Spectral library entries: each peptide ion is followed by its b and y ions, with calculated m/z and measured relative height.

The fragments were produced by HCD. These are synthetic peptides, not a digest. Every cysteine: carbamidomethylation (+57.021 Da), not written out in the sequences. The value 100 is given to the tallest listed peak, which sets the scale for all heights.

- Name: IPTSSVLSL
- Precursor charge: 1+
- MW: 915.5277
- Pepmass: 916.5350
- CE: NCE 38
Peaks
- 132.102, 4 "y1"
- 211.144, 100 "b2"
- 219.134, 28 "y2"
- 312.192, 64 "b3"
- 332.218, 6 "y3"
- 399.224, 40 "b4"
- 486.256, 64 "b5"
- 585.324, 64 "b6"
- 698.408, 4 "b7"
- 785.440, 4 "b8"
- 803.451, 8 "y8"
END

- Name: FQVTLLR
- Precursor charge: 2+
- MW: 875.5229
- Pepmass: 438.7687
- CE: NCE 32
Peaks
- 175.119, 18 "y1"
- 251.671, 1 "y4²⁺"
- 276.134, 33 "b2"
- 288.203, 7 "y2"
- 375.203, 2 "b3"
- 401.287, 7 "y3"
- 502.335, 44 "y4"
- 601.403, 100 "y5"
- 729.462, 14 "y6"
END

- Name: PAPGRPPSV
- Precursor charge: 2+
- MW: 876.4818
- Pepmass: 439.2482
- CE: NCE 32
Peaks
- 118.086, 2 "y1"
- 169.097, 20 "b2"
- 302.171, 1 "y3"
- 355.203, 46 "y7²⁺"
- 399.224, 11 "y4"
- 555.325, 2 "y5"
- 612.346, 18 "y6"
- 709.399, 100 "y7"
- 780.436, 17 "y8"
END

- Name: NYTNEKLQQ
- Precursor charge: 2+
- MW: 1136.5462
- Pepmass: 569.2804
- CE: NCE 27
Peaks
- 147.076, 31 "y1"
- 275.135, 5 "y2"
- 278.114, 40 "b2"
- 379.161, 9 "b3"
- 388.219, 2 "y3"
- 430.727, 3 "y7²⁺"
- 496.246, 1 "b8²⁺"
- 512.259, 5 "y8²⁺"
- 516.314, 10 "y4"
- 622.247, 4 "b5"
- 645.357, 11 "y5"
- 750.342, 2 "b6"
- 759.400, 42 "y6"
- 860.447, 100 "y7"
- 863.426, 9 "b7"
- 991.484, 14 "b8"
- 1023.511, 2 "y8"
END

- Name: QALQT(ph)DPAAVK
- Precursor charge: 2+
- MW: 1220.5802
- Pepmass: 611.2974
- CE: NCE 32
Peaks
- 147.113, 47 "y1"
- 200.103, 18 "b2"
- 246.181, 19 "y2"
- 313.187, 23 "b3"
- 317.218, 16 "y3"
- 388.255, 5 "y4"
- 441.246, 5 "b4"
- 455.208, 10 "y8²⁺"
- 485.308, 100 "y5"
- 511.750, 9 "y9²⁺"
- 600.335, 16 "y6"
- 781.349, 6 "y7"
- 1022.492, 10 "y9"
END

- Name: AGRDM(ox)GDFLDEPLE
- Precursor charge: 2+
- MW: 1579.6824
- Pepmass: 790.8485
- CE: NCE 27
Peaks
- 148.060, 2 "y1"
- 261.145, 13 "y2"
- 358.197, 96 "y3"
- 400.194, 2 "b4"
- 487.240, 6 "y4"
- 490.219, 4 "b9²⁺"
- 547.732, 17 "b10²⁺"
- 602.267, 2 "y5"
- 612.253, 16 "b11²⁺"
- 660.780, 25 "b12²⁺"
- 717.322, 6 "b13²⁺"
- 719.278, 9 "b7"
- 866.346, 9 "b8"
- 979.430, 23 "b9"
- 1094.457, 23 "b10"
- 1223.500, 100 "b11"
END

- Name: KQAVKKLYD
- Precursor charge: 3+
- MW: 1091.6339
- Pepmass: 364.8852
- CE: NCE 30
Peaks
- 134.045, 100 "y1"
- 257.161, 4 "b2"
- 278.184, 3 "b5²⁺"
- 297.108, 32 "y2"
- 328.198, 11 "b3"
- 342.232, 4 "b6²⁺"
- 383.229, 5 "y6²⁺"
- 410.192, 2 "y3"
- 418.747, 8 "y7²⁺"
- 427.266, 8 "b4"
- 480.305, 2 "b8²⁺"
- 482.777, 6 "y8²⁺"
- 555.361, 7 "b5"
- 666.382, 24 "y5"
- 683.456, 2 "b6"
- 765.451, 4 "y6"
- 836.488, 2 "y7"
END

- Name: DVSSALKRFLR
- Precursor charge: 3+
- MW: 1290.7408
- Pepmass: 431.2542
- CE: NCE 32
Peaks
- 175.119, 4 "y1"
- 215.103, 4 "b2"
- 416.779, 1 "y6²⁺"
- 452.298, 3 "y7²⁺"
- 495.814, 11 "y8²⁺"
- 539.330, 100 "y9²⁺"
END